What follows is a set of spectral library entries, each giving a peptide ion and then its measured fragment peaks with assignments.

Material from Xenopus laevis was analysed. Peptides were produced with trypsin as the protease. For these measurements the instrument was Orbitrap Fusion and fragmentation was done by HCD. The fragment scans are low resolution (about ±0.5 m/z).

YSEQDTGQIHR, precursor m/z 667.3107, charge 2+
129.1 24
136.0 99
137.0 13
175.1 47 y1
178.0 14
189.1 18
217.0 23
223.1 46 a2
233.1 36 b2-H2O
240.0 20
244.1 20
251.1 27 b2
312.1 50 y2
313.2 11
345.1 14
356.2 17 y6²⁺
358.9 13
362.1 25 b3-H2O
425.1 39 y3
456.2 8
460.3 14
468.9 36
469.7 8
477.8 28 y8²⁺
524.6 29
533.3 49
542.4 12 y9²⁺
553.2 16 y4
577.0 16
585.8 41 y10²⁺
610.2 55 y5
611.2 20 y5 isotope
635.7 10
658.5 11 parent-H2O²⁺
706.2 4 b6-H2O
707.2 7 b6-NH3
710.6 4
711.3 99 y6
712.3 41 y6 isotope
713.5 7
808.4 10 y7-H2O
809.3 9
826.3 100 y7
827.3 42 y7 isotope
864.1 5
892.4 6 b8-NH3
909.3 7 b8
936.3 10 y8-H2O
937.4 25 y8-NH3
938.3 10 y8-NH3 isotope
954.4 62 y8
955.3 46 y8 isotope
1048.4 4
1065.5 10 y9-H2O
1066.4 14 y9-NH3
1067.3 5 y9-NH3 isotope
1083.5 37 y9
1084.4 34
1135.5 4
1153.5 8 y10-NH3
1154.5 4 y10-NH3 isotope
1159.5 5 b10
1170.5 29 y10
1171.5 19 y10 isotope
Chance of being right: 99%

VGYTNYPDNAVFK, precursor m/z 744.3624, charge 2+
129.1 16 a2 or y1-H2O
130.1 9
136.1 74 Y immonium
147.1 11 y1
157.1 7 b2
169.1 10
216.2 11
237.1 5
247.2 5
265.1 5
275.1 6
294.2 19 y2
304.1 6
320.2 7 b3
327.2 8
379.2 7
393.3 8 y3
398.2 19
403.1 6 b4-H2O
421.2 4 b4
464.3 4 y4
469.2 8
490.2 10
497.1 17
500.1 6
518.3 9 b5-NH3
538.3 4
578.3 12 y5
579.3 5 y5 isotope
599.2 5
625.7 4
644.3 6
653.3 8
681.3 4 b6-NH3
693.4 8 y6
699.3 4
773.3 4 y7-NH3
790.4 100 y7
791.4 35 y7 isotope
792.3 3
805.7 3
807.4 2
826.7 2
841.4 2
876.4 2
937.7 2
946.0 2
953.4 23 y8
954.5 16 y8 isotope
963.4 3
991.9 4
1004.5 3
1050.5 4 y9-NH3
1060.8 2
1067.5 22 y9
1068.5 15 y9 isotope
1078.5 3 b10-NH3
1151.5 4 y10-NH3
1168.5 15 y10
1169.5 15
1170.6 2
1332.5 2
1388.6 5 y12
1389.6 3 y12 isotope
Chance of being right: 99%

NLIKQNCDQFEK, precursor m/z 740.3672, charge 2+
129.0 68 y1-H2O
130.1 24
136.0 8
147.1 28 y1
183.1 10
199.3 7
200.1 87 a2
201.1 16
228.1 100 b2
242.2 11
258.1 21 y2-H2O
276.1 16 y2
324.2 8 b3-NH3
341.1 44 b3
342.2 7
394.1 5
423.1 15 y3
444.0 6
461.2 5
465.3 5 b8²⁺
473.5 5
551.2 15 y4
561.6 9
570.4 48 y9²⁺
571.7 14
589.1 11
597.3 12 b5
614.8 9
627.0 27 y10²⁺
632.0 8
635.2 38
646.2 7
688.3 9
712.4 17
731.6 25
761.9 17
769.3 11 y6
832.0 7
864.3 8
865.2 9 y7-H2O
883.3 31 y7
884.2 11 y7 isotope
885.3 8
930.5 6
976.3 9
977.3 7
993.4 16 y8-H2O
994.3 50 y8-NH3
995.4 16 y8-NH3 isotope
1011.3 47 y8
1012.3 26 y8 isotope
1013.3 6
1022.4 6
1057.5 9 b9
1095.5 7
1122.4 11 y9-NH3
1139.5 63 y9
1140.4 51 y9 isotope
1141.4 9
1151.3 5
1158.3 5
1232.3 5
1252.5 23 y10
1253.5 21 y10 isotope
Chance of being right: 99%

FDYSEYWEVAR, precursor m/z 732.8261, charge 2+
120.2 29
129.1 30
136.1 100 Y immonium
137.1 13
175.2 25 y1
187.2 13
201.1 14
217.1 30
235.1 30 a2
246.2 12 y2
251.1 13
263.1 43 b2
323.2 7
345.2 27 y3
362.2 15
380.2 20
381.1 8
395.1 9
443.7 8
456.2 11 y4-H2O
461.1 11
474.3 30 y4
475.2 8 y4 isotope
477.2 9
511.3 9 y8-H2O²⁺
513.1 9 b4
520.3 8 y8²⁺
544.2 8
561.4 7
595.6 7
636.0 10
660.3 42 y5
661.3 20 y5 isotope
662.4 9
673.5 11
695.5 8
704.6 8
708.3 8
724.4 15
823.4 51 y6
824.4 32 y6 isotope
825.4 7
853.3 7
865.3 9
889.6 7
904.6 6
922.8 6
935.5 8
952.3 24 y7
953.4 23
954.4 13
1021.4 7 y8-H2O
1022.5 8 y8-NH3
1039.4 48 y8
1040.4 65
1041.4 11
1088.6 7
1139.5 6
1202.6 30 y9
1203.6 30
1204.5 15
1317.5 12 y10
1318.6 16
1319.4 6
Chance of being right: 99%

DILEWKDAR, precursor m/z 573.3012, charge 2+
129.0 22
136.0 8
159.1 9 W immonium
175.0 21 y1
177.1 26
199.2 14
201.1 100 a2
205.0 20
215.1 15
229.1 57 b2
243.2 19
246.1 79 y2
318.2 16
338.2 13 y5²⁺
342.1 24 b3
343.3 8
361.1 16 y3
393.8 20
402.7 13 y6²⁺
434.2 9
441.5 7
459.4 54 y7²⁺
471.1 10 b4
489.2 29 y4
564.6 7
594.4 9
598.3 62
599.3 75
600.2 22
601.0 10
647.8 6
672.2 10
675.2 44 y5
676.3 27
713.4 18
714.3 22
716.5 6
728.9 5
786.3 5 y6-H2O
787.3 6 y6-NH3
804.3 54 y6
805.2 36 y6 isotope
825.1 6
826.4 13
827.4 22
870.9 8
900.4 19 b7 or y7-NH3
901.4 9
917.4 48 y7
918.3 28 y7 isotope
927.2 7
936.6 7
1034.6 3
1041.1 3
1060.0 3
1062.1 3
1064.0 3
1081.6 7
1100.8 3
1106.0 2
1110.8 11
1114.3 5
1139.7 3
1155.2 3
Chance of being right: 99%